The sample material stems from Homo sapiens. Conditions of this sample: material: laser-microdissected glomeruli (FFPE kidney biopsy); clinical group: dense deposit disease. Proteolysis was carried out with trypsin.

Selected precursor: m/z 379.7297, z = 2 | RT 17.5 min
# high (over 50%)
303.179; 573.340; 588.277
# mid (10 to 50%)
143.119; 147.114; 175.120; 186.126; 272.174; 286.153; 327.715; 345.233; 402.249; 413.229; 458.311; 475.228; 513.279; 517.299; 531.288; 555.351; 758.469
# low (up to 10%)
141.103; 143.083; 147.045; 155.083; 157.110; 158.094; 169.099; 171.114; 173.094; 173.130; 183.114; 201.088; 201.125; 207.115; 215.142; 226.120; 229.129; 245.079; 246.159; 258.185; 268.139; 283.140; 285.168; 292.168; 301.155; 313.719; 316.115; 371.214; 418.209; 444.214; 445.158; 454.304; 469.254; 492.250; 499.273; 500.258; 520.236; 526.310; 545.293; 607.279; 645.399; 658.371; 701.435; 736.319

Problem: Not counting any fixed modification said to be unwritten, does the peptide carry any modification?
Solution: Modifications to report: none.

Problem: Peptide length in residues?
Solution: Length: 7 residues.

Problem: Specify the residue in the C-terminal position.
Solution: R, arginine.

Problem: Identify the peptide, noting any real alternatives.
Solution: GKDLVAR
ID confidence: 0.90
Could also be: none found

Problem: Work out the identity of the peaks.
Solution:
y1+ 175.120
y2+ 246.159
y4+ 458.311
y5+ 573.340
y6+ 701.435
b2+ 186.126
b3+ 301.155
y1-H2O+ 157.110
y1-NH3+ 158.094
y2-NH3+ 229.129
b2-NH3+ 169.099
b3-H2O+ 283.140

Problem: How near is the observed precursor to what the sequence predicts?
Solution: The expected m/z is 379.7296, making the error +0.3 ppm.

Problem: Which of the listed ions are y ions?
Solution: y1, y2, y4, y5 and y6.